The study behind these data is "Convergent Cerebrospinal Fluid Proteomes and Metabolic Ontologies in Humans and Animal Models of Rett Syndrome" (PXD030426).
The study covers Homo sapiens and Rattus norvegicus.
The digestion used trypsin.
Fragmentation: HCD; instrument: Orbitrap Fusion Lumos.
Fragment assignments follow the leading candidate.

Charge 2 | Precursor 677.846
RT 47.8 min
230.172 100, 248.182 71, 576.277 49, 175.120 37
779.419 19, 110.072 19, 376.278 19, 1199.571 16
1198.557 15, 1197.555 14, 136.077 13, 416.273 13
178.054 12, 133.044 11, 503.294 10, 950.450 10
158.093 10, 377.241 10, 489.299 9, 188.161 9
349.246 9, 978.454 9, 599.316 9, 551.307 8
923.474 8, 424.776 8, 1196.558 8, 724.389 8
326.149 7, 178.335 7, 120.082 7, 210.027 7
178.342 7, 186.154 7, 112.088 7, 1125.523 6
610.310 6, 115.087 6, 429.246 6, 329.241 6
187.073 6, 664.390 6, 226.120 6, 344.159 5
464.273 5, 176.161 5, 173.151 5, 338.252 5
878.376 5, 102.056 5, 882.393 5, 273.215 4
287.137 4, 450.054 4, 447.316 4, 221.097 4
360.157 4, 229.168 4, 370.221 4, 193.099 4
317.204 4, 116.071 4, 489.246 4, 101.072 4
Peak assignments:
y1 +R	175.12
y5	489.25
y6 +S	576.28
y10	978.45
b1 +(+229.16)-F	377.24
b2 +S	464.27
b3 +S	551.31
b4 +L	664.39
b5 +D	779.42
b7 +SG	923.47
y1-17	158.09
y2-17	287.14
y3-17	344.16
a1	349.25
Imm-E	102.06
Imm-R-17	112.09
Imm-F	120.08
intact tag	230.17
Sequence: (+229.16)-FSSLDSGAGER (prob. 0.99)
Calculated monoisotopic mass: 1353.6727 Da | Matched intensity: 42% | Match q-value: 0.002 | Protein: Xylosyltransferase 1 (XYLT1, Q86Y38) | Position in protein: 35-45 | Cleavage: one end was not made by the enzyme | Order not fixed by the main ion series: A8-E10